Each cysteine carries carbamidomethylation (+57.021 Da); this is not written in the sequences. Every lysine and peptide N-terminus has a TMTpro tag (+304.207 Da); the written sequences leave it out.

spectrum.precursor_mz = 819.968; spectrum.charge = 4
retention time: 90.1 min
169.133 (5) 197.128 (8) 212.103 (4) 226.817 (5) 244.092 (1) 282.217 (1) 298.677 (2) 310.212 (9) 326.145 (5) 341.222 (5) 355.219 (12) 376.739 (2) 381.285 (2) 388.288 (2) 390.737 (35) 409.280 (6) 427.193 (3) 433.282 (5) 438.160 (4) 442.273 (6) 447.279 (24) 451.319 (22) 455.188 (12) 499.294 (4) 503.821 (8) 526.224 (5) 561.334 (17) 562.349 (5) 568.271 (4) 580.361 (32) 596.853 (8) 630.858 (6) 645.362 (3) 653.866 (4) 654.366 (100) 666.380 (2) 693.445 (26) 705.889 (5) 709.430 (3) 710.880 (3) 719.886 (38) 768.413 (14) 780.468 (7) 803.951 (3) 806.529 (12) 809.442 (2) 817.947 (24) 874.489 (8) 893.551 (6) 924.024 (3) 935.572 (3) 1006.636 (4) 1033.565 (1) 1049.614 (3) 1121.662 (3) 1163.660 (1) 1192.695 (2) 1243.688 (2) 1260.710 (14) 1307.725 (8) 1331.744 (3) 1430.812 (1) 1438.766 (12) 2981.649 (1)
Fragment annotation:
m/z 451.319: y1
m/z 580.361: y2
m/z 693.445: y3
m/z 806.529: y4
m/z 935.572: y5
m/z 1049.614: y6
m/z 1163.660: y7
m/z 1260.710: y8
m/z 630.858: y8 2+
m/z 1331.744: y9
m/z 666.380: y9 2+
m/z 1430.812: y10
m/z 442.273: b1
m/z 499.294: b2
m/z 298.677: b3 2+
m/z 709.430: b4
m/z 355.219: b4 2+
m/z 780.468: b5
m/z 390.737: b5 2+
m/z 893.551: b6
m/z 447.279: b6 2+
m/z 1006.636: b7
m/z 503.821: b7 2+
m/z 1121.662: b8
m/z 561.334: b8 2+
m/z 1192.695: b9
m/z 596.853: b9 2+
m/z 1307.725: b10
m/z 654.366: b10 2+
m/z 1438.766: b11
m/z 719.886: b11 2+
m/z 768.413: b12 2+
m/z 817.947: b13 2+
m/z 874.489: b14 2+
m/z 924.024: b15 2+
m/z 562.349: y2-H2O
m/z 1243.688: y8-NH3
m/z 645.362: b10-H2O 2+
m/z 710.880: b11-H2O 2+
m/z 169.133: internal PV-CO
m/z 197.128: internal PV
m/z 212.103: internal PN
m/z 244.092: internal NE
m/z 310.212: internal PVI
m/z 326.145: internal PNN
m/z 409.280: internal PVIV
m/z 455.188: internal PNNE
m/z 568.271: internal PNNEL
Peptide candidates: {"HGPLALIDADMPVIVVAPNNELLEK": "99%"}
Calculated monoisotopic mass: 3275.8449 Da
Intensity explained: 91%
Measured neutral mass: 3275.843 Da

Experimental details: Cleavage enzyme: trypsin. Acquisition instrument: Orbitrap Fusion Lumos.